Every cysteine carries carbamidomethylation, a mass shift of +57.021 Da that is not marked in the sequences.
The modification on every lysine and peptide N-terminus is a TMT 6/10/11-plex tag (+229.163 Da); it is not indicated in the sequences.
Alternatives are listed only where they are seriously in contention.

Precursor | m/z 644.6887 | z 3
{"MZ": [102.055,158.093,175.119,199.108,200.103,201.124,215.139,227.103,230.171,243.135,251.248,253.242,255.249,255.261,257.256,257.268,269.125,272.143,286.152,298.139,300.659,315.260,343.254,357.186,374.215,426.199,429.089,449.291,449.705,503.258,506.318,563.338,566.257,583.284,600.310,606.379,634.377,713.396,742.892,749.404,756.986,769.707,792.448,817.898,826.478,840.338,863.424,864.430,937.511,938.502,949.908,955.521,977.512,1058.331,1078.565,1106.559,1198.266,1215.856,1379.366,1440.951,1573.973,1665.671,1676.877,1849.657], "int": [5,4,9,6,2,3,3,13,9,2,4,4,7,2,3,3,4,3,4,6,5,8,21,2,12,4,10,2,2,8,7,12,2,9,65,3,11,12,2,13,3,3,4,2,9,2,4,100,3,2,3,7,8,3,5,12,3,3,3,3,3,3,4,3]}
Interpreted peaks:
m/z 175.12: y1
m/z 374.22: y3
m/z 503.26: y4
m/z 600.31: y5
m/z 300.66: y5++
m/z 713.40: y6
m/z 826.48: y7
m/z 955.52: y8
m/z 343.25: b1
m/z 506.32: b2
m/z 563.34: b3
m/z 634.38: b4
m/z 749.40: b5
m/z 864.43: b6
m/z 977.51: b7
m/z 1106.56: b8
m/z 158.09: y1-NH3
m/z 286.15: y2-NH3
m/z 357.19: y3-NH3
m/z 583.28: y5-NH3
m/z 937.51: y8-H2O
m/z 938.50: y8-NH3
m/z 315.26: a1
m/z 606.38: a4
m/z 1078.57: a8
m/z 199.11: internal PE-CO
m/z 200.10: internal AQ
m/z 215.14: internal IE-CO
m/z 227.10: internal PE
m/z 243.14: internal IE
m/z 298.14: internal PEA
m/z 426.20: internal PEAQ
m/z 102.06: Imm-E
m/z 230.17: cleaved tag
Potential peptides:
  IYGADDIELLPEAQR [90%]
Modifications: only the fixed ones; Formula: C83[13C]4H139N20[15N]O28; Monoisotopic mass: 1931.0203 Da; Share of listed intensity explained: 80%; Cleavages seen: 13 of 14; Measured neutral mass: 1931.044 Da

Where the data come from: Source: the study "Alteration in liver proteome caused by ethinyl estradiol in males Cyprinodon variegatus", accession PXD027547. The sample material stems from Cyprinodon variegatus. Sample details: run type: fraction series; material: liver; sex: male; TMT mix: 5 ethinyl estradiol 100 ng/L pools and 5 solvent control (DMSO) pools; time: 7 days exposure. Protein cleavage by trypsin. For these measurements the instrument was LTQ Orbitrap Elite.